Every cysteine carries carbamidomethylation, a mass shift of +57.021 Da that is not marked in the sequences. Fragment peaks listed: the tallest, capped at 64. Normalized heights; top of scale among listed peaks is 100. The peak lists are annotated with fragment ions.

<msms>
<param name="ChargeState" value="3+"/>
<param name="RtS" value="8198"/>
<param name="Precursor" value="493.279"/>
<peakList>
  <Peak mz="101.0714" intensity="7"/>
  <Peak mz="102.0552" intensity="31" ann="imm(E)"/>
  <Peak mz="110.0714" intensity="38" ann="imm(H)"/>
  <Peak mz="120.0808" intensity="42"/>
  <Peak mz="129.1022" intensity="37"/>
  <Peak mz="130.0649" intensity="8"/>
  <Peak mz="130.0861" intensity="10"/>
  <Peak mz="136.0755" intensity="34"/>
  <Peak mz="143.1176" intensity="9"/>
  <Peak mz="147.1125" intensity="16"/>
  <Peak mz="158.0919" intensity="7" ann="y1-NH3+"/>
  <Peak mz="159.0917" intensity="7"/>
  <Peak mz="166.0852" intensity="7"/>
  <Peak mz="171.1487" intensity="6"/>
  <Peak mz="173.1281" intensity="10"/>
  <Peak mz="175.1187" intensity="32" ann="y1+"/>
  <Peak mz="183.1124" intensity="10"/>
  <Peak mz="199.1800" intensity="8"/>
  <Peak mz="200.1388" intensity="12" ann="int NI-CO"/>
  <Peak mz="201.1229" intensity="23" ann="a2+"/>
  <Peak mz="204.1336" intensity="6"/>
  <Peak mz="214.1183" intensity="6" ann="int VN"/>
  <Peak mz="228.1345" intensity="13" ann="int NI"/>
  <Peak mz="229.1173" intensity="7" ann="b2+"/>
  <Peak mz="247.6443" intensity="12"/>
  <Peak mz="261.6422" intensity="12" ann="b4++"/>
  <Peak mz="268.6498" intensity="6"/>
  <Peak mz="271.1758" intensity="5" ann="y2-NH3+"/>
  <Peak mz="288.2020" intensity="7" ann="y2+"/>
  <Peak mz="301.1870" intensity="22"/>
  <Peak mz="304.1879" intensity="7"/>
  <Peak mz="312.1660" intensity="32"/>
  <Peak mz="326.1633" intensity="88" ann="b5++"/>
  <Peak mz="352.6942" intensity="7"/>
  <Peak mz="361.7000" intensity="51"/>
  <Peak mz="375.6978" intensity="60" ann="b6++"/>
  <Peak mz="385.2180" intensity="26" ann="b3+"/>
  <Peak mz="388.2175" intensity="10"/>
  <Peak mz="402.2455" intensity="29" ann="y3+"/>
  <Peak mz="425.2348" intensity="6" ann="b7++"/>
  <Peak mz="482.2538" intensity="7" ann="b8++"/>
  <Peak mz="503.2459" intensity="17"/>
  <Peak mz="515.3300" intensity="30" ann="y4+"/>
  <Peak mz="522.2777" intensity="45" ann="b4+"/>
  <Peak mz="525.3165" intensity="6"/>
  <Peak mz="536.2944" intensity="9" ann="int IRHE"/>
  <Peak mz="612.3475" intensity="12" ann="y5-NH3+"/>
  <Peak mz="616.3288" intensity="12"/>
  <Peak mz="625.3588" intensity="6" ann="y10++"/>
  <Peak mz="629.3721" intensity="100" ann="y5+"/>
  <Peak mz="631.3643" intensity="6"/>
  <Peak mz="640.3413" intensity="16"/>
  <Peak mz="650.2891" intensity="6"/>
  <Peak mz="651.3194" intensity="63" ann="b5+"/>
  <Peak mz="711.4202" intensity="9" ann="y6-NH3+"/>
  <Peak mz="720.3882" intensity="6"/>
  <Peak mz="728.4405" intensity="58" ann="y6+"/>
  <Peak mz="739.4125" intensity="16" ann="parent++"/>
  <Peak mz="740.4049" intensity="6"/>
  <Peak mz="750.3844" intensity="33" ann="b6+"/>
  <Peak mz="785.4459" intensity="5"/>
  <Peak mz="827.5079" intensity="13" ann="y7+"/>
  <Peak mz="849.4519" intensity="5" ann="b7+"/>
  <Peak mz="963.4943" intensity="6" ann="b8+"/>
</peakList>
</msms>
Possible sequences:
  DIRHEVVNINLR 99%
PTMs: none; Chemical formula: C63H108N22O19; Intensity explained: 65%; Bonds covered: 10 of 11; From protein: Glutathione S-transferase omega-2 (GSTO2, Q9H4Y5); Position in protein: 46-57; Species: Homo sapiens; Stretches of unproven order: D1-I2

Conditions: Organism of origin: Homo sapiens. Sample conditions: material: ejaculated spermatozoa. Cleavage enzyme: trypsin. Precursor fragmentation: HCD.